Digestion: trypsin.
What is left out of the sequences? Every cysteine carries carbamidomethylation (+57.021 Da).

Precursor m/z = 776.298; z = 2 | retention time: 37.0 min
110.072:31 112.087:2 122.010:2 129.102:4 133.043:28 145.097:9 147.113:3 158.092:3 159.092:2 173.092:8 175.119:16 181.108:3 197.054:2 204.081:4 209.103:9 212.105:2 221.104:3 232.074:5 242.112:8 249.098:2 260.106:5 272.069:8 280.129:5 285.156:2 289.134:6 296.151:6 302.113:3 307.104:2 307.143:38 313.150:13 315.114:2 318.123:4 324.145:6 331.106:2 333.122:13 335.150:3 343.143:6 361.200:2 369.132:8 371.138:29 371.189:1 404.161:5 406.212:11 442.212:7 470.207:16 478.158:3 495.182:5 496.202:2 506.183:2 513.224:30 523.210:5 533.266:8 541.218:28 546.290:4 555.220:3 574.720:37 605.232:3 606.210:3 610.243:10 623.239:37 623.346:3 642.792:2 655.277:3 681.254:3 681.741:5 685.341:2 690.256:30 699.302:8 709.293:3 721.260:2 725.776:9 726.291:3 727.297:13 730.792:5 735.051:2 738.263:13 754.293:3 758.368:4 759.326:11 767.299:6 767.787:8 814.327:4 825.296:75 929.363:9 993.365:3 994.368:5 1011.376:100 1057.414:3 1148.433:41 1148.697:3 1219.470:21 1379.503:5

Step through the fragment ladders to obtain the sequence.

With a charge of 2+, the precursor at m/z 776.298 amounts to 1550.581 Da as a neutral molecule.

y series | from C-terminus | start H2O + H+ (19.018):
y1 175.119: +156.101 = R
y2 335.150: +160.031 = C(+57.02)
y3 495.182: +160.032 = C(+57.02)
y4 623.239: +128.057 = Q
y5 738.263: +115.024 = D
y6 825.296: +87.033 = S
y7 1011.376: +186.080 = W
y8 1148.433: +137.057 = H
y9 1219.470: +71.037 = A
y10 1379.503: +160.033 = C(+57.02)
From the last y ion to the intact peptide (MH+): 172.09 = a gap that fits A + T (order open)

Start at 1.007 (a proton) and follow the b series from the N-terminus:
b2 173.092: +172.085 = a gap that fits A + T (order open)
b3 333.122: +160.030 = C(+57.02)
b4 404.161: +71.039 = A
b5 541.218: +137.057 = H
b6 727.297: +186.079 = W
b7 814.327: +87.030 = S
b8 929.363: +115.036 = D
b9 1057.414: +128.051 = Q
Final b -> MH+ less water: 476.16 = a gap of unknown composition

Reading, N- to C-terminus: {172.085}CAHWSDQCCR (unresolved stretches are given as masses).

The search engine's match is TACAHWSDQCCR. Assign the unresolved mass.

172.085 = TA (calculated 172.085)
Total: 1550.581 Da calculated, 1550.581 Da from the precursor.

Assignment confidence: 99%
Marked peaks: 110.072: immonium H; 112.087: immonium R-NH3; 133.043: immonium C(cam); 145.097: a(2); 158.092: y(1)-NH3; 159.092: immonium W; 173.092: b(2); 175.119: y(1); 181.108: int AH-CO; 204.081: int AC-CO; 209.103: int AH; 232.074: int AC; 296.151: int HW-CO; 315.114: b(3)-H2O; 318.123: y(2)-NH3; 324.145: int HW; 333.122: b(3); 335.150: y(2); 369.132: int CAH; 404.161: b(4); 478.158: y(3)-NH3; 495.182: y(3); 513.224: a(5); 523.210: b(5)-H2O; 541.218: b(5); 574.720: y(8)++; 605.232: y(4)-H2O; 606.210: y(4)-NH3; 610.243: y(9)++; 623.239: y(4); 681.254: y(10)-H2O++; 681.741: y(10)-NH3++; 690.256: y(10)++; 699.302: a(6); 709.293: b(6)-H2O; 725.776: y(11)++; 727.297: b(6); 738.263: y(5); 767.299: precursor-H2O++; 767.787: precursor-NH3++; 814.327: b(7); 825.296: y(6); 929.363: b(8); 993.365: y(7)-H2O; 1011.376: y(7); 1057.414: b(9); 1148.433: y(8); 1219.470: y(9); 1379.503: y(10)